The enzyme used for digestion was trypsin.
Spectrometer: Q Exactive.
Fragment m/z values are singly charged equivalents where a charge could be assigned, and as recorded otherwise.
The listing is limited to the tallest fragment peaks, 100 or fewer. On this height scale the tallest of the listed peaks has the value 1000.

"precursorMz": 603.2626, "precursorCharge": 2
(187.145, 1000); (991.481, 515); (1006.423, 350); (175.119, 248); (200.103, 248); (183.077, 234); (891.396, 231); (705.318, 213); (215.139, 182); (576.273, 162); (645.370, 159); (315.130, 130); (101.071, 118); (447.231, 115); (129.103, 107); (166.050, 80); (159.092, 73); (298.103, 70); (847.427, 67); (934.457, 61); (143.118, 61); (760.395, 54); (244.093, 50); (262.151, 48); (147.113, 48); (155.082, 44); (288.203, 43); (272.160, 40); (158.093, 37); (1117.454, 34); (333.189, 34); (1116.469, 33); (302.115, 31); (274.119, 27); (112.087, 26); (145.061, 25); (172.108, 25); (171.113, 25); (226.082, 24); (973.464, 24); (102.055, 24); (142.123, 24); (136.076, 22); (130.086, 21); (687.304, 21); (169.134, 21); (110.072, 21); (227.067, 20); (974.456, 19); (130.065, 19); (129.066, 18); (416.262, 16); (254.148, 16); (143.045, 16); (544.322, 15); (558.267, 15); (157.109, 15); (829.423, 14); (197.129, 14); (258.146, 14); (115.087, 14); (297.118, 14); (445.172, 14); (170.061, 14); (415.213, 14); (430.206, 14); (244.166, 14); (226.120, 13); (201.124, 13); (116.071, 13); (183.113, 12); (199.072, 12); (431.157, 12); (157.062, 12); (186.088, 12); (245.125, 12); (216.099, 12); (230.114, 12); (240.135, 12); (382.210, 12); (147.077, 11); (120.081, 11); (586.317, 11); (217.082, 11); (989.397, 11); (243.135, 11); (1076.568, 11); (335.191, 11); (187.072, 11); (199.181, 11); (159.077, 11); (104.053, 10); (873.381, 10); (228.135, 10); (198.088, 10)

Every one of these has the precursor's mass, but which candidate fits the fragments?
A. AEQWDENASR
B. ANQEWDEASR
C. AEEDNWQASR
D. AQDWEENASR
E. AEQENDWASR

D
For the b and y ions, the match counts are 5 for A, 4 for B, 3 for C, 10 for D and 3 for E.

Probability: 0.99
Peak annotations:
1006.423,y(8)
175.119,y(1)
200.103,b(2)
183.077,b(2)-NH3
891.396,y(7)
705.318,y(6)
576.273,y(5)
315.130,b(3)
101.071,imm(Q)
447.231,y(4)
159.092,imm(W)
298.103,b(3)-NH3
244.093,internal QD
262.151,y(2)
158.093,y(1)-NH3
1117.454,y(9)-NH3
333.189,y(3)
1116.469,y(9)-H2O
302.115,internal DW
274.119,internal DW-CO
112.087,imm(R-NH3)
172.108,a(2)
102.055,imm(E)
687.304,y(6)-H2O
558.267,y(5)-H2O
157.109,y(1)-H2O
297.118,b(3)-H2O
445.172,internal WEE
430.206,y(4)-NH3
431.157,internal DWE
186.088,internal NA
245.125,y(2)-NH3
216.099,internal QD-CO
989.397,y(8)-NH3
159.077,internal AS
873.381,y(7)-H2O